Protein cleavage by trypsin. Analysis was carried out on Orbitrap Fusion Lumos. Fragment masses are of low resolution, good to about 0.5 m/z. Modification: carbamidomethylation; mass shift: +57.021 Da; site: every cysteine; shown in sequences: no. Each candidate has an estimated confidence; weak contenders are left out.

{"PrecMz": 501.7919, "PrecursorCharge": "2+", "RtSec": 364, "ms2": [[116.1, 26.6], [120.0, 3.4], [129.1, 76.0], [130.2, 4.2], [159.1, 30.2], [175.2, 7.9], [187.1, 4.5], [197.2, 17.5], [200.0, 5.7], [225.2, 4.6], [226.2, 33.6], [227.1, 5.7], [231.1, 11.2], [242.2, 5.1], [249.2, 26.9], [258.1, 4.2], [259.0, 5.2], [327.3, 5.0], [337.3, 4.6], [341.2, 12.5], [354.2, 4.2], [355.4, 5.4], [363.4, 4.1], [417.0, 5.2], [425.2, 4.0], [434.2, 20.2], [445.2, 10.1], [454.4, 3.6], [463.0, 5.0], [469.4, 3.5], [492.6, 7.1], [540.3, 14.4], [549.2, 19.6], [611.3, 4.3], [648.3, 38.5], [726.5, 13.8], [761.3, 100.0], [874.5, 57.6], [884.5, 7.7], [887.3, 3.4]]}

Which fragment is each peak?
mz,ion
175.2,y1 +R
434.2,y3 +QM
549.2,y4 +D
648.3,y5 +V
761.3,y6 +L
874.5,y7 +L
242.2,b2 +KL
355.4,b3 +L
454.4,b4 +V
417.0,y3-17
225.2,b2-17
337.3,b3-18
327.3,a3

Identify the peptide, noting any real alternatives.
#1 KLLVDQMR | 0.99